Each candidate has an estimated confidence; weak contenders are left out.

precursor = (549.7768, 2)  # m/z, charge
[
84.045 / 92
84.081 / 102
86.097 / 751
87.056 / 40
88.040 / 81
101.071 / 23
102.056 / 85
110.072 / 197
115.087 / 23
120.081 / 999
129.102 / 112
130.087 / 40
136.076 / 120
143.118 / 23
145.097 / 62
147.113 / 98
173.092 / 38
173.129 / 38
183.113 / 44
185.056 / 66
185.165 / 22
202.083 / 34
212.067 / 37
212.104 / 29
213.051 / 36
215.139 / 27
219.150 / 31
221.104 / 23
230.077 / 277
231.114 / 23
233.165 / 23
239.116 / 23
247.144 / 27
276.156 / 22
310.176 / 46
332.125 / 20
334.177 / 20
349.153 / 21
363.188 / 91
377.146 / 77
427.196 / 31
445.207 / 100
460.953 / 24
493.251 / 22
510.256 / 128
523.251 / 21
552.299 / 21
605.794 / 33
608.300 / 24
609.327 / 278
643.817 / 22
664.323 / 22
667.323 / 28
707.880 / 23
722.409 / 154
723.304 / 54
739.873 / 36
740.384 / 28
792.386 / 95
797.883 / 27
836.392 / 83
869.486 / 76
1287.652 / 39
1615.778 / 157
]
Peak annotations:
y1: 147.113
y2: 276.156
y3: 363.188
y4: 510.256
y5: 609.327
y6: 722.409
y7: 869.486
b2: 230.077
b3: 377.146
y1-H2O: 129.102
y1-NH3: 130.087
b2-H2O: 212.067
b2-NH3: 213.051
a1: 88.040
a2: 202.083
a3: 349.153
VF-CO internal: 219.150
VF internal: 247.144
VFS internal: 334.177
imm E-H2O: 84.045
imm K-NH3: 84.081
imm L/I: 86.097
imm N: 87.056
imm E: 102.056
imm F: 120.081
Possible peptides:
1. DNFIVFSEK (99%)
Theoretical neutral mass: 1097.5393 Da
Error: -0.3 ppm
Explained intensity: 68%
Taxon: Flavobacterium johnsoniae
Observed mass: 1097.539 Da
Order not fixed by the main ion series: D1-N2

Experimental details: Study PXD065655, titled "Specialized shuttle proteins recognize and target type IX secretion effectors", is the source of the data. Material from Flavobacterium johnsoniae was analysed. Sample conditions: strain: CJ1827 (streptomycin-resistant derivative of ATCC 17061); material: cell lysate; medium: Casitone Yeast Extract (CYE); extract: anti-GFP co-immunoprecipitation after DSSO cross-linking. Protease used: trypsin. Which instrument? Q Exactive Plus. Fragment peaks have been charge-reduced to 1+ wherever their charge could be determined.